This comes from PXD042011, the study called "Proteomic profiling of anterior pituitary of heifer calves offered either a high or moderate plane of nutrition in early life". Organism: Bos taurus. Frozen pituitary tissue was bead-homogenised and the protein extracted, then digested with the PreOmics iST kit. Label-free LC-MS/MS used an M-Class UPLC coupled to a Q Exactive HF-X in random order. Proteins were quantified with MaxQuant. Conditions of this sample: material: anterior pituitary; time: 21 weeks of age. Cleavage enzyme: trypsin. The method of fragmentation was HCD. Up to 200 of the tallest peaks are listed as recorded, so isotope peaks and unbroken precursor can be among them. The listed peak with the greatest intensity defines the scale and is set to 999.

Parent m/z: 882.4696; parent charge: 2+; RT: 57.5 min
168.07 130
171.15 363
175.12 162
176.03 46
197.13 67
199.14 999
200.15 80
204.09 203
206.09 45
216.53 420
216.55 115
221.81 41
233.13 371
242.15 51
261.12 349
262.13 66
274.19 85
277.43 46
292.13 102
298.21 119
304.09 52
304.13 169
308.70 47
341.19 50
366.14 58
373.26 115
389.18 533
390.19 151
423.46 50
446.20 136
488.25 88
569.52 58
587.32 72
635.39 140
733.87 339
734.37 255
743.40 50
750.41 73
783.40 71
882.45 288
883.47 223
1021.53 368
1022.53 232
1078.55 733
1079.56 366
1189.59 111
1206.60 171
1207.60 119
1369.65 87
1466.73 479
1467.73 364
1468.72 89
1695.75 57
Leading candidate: VVVPYQGPSSDYVVVR
Confidence: 99%
Modifications: none
Bonds covered: 11 of 15
Protein: Sortilin-related receptor (SORL1, A0AAA9TD06)
Organism: Bos taurus
Residues whose order the peaks leave open: P8-S10, Y12-V13
Explained peaks: 199.14 = b2, 1078.55 = y10, 389.18 = int. PYQ, 1466.73 = y13, 233.13 = int. PY-CO, 1021.53 = y9, 1079.56 = y10 M+1, 1467.73 = y13 M+1, 171.15 = a2, 261.12 = int. PY, 733.87 = y13++, 734.37 = y13++ M+1, 1022.53 = y9 M+1, 1206.60 = y11, 175.12 = y1, 390.19 = int. PYQ M+1, 635.39 = y5, 446.20 = int. PYQG, 298.21 = b3, 1207.60 = y11 M+1, 373.26 = y3, 1189.59 = y11-NH3, 292.13 = int. YQ, 488.25 = int. VPYQ, 1369.65 = y12, 274.19 = y2, 200.15 = b2 M+1, 750.41 = y6, 783.40 = y14++, 197.13 = int. VP, 262.13 = int. PY M+1, 743.40 = b7